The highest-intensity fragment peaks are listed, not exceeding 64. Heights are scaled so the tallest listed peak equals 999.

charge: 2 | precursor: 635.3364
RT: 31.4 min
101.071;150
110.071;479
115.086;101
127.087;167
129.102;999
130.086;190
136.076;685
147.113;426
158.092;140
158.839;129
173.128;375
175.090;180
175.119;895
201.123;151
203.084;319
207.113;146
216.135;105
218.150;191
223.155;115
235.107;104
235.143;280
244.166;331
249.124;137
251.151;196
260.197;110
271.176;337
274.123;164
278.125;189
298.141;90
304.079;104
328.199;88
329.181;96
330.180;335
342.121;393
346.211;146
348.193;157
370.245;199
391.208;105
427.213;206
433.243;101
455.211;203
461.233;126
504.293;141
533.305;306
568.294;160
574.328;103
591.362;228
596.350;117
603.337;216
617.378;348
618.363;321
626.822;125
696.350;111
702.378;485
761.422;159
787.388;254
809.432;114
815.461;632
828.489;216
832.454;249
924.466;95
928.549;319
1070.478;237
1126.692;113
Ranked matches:
1) M(ox)GHLLGAIDQAK (prob. 0.99)
Molecular formula: C54H92N16O17S | Monoisotopic mass: 1268.6547 Da | Precursor error: +2.8 ppm | Bond coverage: 9 of 11 | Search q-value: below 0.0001 | Precursor neutral mass: 1268.658 Da
What each peak is: y1 = 147.113; y2 = 218.150; y3 = 346.211; y4 = 461.233; y5 = 574.328; y7 = 702.378; y8 = 815.461; y9 = 928.549; y10 2+ = 533.305; b3 = 342.121; b4 = 455.211; b5 = 568.294; b7 = 696.350; b8 = 809.432; b9 = 924.466; y1-H2O = 129.102; y1-NH3 = 130.086; y2-NH3 = 201.123; y3-H2O = 328.199; y3-NH3 = 329.181; b3-CH4SO = 278.125; b4-CH4SO = 391.208; b5-CH4SO = 504.293; a4 = 427.213; precursor-CH4SO 2+ = 603.337; precursor-NH3 2+ = 626.822; immonium Q = 101.071; immonium H = 110.071

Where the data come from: Material from Maribacter sp. MAR_2009_72 was analysed. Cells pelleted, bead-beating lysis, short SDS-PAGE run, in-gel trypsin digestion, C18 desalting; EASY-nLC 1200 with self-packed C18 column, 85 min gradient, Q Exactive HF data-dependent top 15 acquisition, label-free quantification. Experimental condition: strain: MAR_2009_72 (DSM 29384); material: cells; medium: HaHa_100V with 0.3 g/L casamino acids; treatment: galactose; dose: 2 g/L; time: harvest at OD600 0.25. Protein cleavage by trypsin. For these measurements the instrument was Q Exactive HF and fragmentation was done by HCD.